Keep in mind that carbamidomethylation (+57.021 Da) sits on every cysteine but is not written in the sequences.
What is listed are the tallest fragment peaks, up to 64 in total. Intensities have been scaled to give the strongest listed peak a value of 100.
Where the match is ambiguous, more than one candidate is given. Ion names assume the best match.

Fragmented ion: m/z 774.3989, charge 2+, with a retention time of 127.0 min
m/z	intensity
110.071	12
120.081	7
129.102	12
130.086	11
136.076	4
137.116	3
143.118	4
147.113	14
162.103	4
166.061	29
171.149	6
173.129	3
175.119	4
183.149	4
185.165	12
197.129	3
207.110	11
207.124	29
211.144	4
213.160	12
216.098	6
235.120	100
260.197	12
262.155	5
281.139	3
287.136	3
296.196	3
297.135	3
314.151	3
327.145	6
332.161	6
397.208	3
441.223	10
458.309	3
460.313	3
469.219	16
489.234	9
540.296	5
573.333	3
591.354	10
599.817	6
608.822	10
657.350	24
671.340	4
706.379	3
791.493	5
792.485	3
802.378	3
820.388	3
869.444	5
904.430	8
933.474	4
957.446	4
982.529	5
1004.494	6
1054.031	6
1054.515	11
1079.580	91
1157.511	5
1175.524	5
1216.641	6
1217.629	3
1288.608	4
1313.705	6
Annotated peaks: 110.07 = imm H; 120.08 = imm F; 129.10 = y1-H2O; 130.09 = y1-NH3; 136.08 = imm Y; 147.11 = y1; 183.15 = int PL-CO; 207.11 = a2; 207.12 = int PH-CO; 211.14 = int PL; 235.12 = int PH; 260.20 = y2; 314.15 = b3-H2O; 332.16 = b3; 441.22 = a4; 460.31 = y4; 469.22 = b4; 489.23 = int PLYD; 540.30 = y9 2+; 591.35 = y5; 599.82 = y10-H2O 2+; 608.82 = y10 2+; 657.35 = y11 2+; 706.38 = y6; 869.44 = y7; 957.45 = b8; 982.53 = y8; 1079.58 = y9; 1157.51 = b10-H2O; 1175.52 = b10; 1216.64 = y10; 1288.61 = b11
Match: SFPHPLYDMSLLK
Estimated confidence: 99%
Modified residues: none | Chemical formula: C73H110N16O19S | Theoretical neutral mass: 1546.7854 Da | Precursor error: -1.4 ppm | Matched intensity: 72% | Bond coverage: 11 of 12 | From protein: Prostate-specific antigen (KLK3, P07288) | Residues: 95-107 | Measured neutral mass: 1546.783 Da

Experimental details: Organism of origin: Homo sapiens. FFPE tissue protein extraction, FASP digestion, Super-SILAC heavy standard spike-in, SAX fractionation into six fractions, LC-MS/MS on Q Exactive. Tandem mass spectra were obtained by HCD.